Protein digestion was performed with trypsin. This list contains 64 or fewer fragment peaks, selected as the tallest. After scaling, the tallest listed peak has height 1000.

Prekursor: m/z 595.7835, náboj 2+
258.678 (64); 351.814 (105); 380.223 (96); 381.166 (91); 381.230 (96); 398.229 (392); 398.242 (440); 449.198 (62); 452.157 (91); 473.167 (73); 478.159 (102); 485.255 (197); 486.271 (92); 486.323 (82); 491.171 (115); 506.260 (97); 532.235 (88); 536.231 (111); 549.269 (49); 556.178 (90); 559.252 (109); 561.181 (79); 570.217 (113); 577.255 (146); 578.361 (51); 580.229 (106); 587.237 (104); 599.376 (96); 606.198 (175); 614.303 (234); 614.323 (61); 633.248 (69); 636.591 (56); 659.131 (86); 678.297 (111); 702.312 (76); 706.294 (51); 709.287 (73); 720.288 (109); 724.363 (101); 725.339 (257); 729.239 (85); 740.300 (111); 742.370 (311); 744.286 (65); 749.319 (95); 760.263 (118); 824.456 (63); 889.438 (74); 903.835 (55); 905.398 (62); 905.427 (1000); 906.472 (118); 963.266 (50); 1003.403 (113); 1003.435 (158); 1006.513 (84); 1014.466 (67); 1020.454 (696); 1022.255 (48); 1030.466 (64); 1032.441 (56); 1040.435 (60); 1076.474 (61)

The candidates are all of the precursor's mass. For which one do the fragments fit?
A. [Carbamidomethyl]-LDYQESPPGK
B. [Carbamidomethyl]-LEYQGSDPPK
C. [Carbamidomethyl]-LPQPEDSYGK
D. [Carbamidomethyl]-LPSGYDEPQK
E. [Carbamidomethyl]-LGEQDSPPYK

Candidate A, [Carbamidomethyl]-LDYQESPPGK. In terms of matched b and y ions, the counts are 8 for A, 1 for B, 1 for C, 1 for D and 1 for E.

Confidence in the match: probable
Matched peaks: y8 905.43, y9 1020.45, y4 398.24, y7 742.37, y7-NH3 725.34, y9-NH3 1003.44, b4 577.26, b4-H2O 559.25, y7-H2O 724.36, y4-H2O 380.22, b3 449.20, y6 614.32, b5 706.29